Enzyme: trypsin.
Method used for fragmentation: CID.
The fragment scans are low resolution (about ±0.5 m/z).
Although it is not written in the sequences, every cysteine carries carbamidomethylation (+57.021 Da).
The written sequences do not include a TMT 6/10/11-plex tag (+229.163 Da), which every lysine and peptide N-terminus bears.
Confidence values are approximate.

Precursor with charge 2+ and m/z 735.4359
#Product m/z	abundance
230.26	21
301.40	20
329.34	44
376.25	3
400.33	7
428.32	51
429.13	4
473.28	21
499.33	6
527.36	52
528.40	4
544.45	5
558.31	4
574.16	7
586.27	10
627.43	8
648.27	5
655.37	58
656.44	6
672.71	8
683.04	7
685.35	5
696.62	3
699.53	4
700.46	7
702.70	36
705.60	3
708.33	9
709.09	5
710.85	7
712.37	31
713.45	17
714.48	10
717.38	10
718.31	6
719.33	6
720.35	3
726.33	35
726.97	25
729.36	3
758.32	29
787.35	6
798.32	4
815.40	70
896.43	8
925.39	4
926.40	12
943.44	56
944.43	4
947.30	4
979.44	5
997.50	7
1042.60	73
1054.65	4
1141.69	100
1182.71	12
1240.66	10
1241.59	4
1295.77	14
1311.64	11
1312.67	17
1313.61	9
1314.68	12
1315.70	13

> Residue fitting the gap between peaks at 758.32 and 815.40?
A residue mass of 57.02, that of glycine (G), matches the observed gap of 57.08.

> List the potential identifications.
VVVQGPSTGQLR
Posterior probability: 0.99

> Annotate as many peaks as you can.
- y4, 473.28
- y7, 758.32
- y8, 815.40
- y9, 943.44
- y10, 1042.60
- y11, 1141.69
- b1, 329.34
- b2, 428.32
- b3, 527.36
- b4, 655.37
- b5, 712.37
- b7, 896.43
- b8, 997.50
- b9, 1054.65
- b10, 1182.71
- b11, 1295.77
- y8-NH3, 798.32
- y9-H2O, 925.39
- y9-NH3, 926.40
- a2, 400.33
- a3, 499.33
- a4, 627.43
- p-H2O++, 726.33
- b2 M+1, 429.13
- b3 M+1, 528.40
- b4 M+1, 656.44
- b5 M+1, 713.45
- y9 M+1, 944.43